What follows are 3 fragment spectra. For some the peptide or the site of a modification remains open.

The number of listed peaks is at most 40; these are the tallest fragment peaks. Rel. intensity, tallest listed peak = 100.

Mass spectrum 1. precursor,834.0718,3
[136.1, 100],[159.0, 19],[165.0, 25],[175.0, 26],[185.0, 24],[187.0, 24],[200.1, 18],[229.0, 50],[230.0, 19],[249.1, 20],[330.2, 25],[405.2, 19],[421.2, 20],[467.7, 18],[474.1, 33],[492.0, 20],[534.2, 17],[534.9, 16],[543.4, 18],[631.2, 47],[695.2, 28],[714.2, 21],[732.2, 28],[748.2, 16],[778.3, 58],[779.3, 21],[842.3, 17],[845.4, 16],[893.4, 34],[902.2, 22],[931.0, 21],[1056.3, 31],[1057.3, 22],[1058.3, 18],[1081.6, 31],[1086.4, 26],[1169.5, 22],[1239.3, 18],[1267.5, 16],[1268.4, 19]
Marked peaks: y1 = 175.0 | y5 = 695.2 | y6 = 842.3 | b5 = 631.2 | b6 = 732.2 | b7 = 845.4 | b8 = 902.2 | b11 = 1267.5 | b6-H2O = 714.2 | imm(Y) = 136.1
Proposed sequence: RFQAQTLGTTYIYDFPEM[+15.9949]FR
Confidence: 90%
Monoisotopic mass: 2499.1893 Da
Mass error: +1.7 ppm
Protein's organism: Homo sapiens

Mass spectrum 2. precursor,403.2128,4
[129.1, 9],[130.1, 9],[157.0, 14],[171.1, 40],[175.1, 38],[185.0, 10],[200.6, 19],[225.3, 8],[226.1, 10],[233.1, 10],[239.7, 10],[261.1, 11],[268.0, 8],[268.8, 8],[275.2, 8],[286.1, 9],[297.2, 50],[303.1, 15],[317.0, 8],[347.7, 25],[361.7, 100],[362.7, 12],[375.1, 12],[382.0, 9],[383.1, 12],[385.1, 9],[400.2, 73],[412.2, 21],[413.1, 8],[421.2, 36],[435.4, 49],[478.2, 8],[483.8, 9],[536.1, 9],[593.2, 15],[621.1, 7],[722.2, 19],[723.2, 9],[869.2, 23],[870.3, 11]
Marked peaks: y1 = 175.1 | y2 = 303.1 | y3 = 400.2 | y3^2+ = 200.6 | b3^2+ = 171.1 | b4 = 478.2 | b4^2+ = 239.7 | b5 = 593.2 | b5^2+ = 297.2 | b6 = 722.2 | b6^2+ = 361.7 | b7 = 869.2 | b7^2+ = 435.4 | b8^2+ = 483.8 | y1-H2O = 157.0 | y2-NH3 = 286.1 | y3-NH3 = 383.1 | a1 = 129.1 | b6 isotope = 723.2 | b7 isotope = 870.3
Proposed sequence: RLAHDEFPMLPQR
Confidence: 99%
Monoisotopic mass: 1608.8195 Da
Mass error: +1.6 ppm
Protein's organism: Homo sapiens

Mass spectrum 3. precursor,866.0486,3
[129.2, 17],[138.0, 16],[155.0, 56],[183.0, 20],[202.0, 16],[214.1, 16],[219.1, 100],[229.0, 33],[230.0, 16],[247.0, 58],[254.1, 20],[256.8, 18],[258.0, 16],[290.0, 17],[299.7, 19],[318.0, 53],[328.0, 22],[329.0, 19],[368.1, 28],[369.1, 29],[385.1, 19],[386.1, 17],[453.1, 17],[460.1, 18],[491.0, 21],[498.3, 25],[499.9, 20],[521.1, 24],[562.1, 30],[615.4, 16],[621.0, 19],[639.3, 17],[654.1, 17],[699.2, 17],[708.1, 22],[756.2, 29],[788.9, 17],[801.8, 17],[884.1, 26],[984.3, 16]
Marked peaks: y5 = 615.4 | y18^2+ = 984.3 | b14^2+ = 639.3
Proposed sequence: MAAAAAAAGDSDSWDADAFSVEDPVR
Confidence: 60%

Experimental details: The sample derives from Homo sapiens. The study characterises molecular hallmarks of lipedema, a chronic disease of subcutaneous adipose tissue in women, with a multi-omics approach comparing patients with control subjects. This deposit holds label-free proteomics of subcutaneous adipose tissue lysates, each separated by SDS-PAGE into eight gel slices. The proteins were cleaved with trypsin. Instrument used: Orbitrap Fusion Lumos. Fragments were measured at unit resolution, so match them within 0.5 m/z.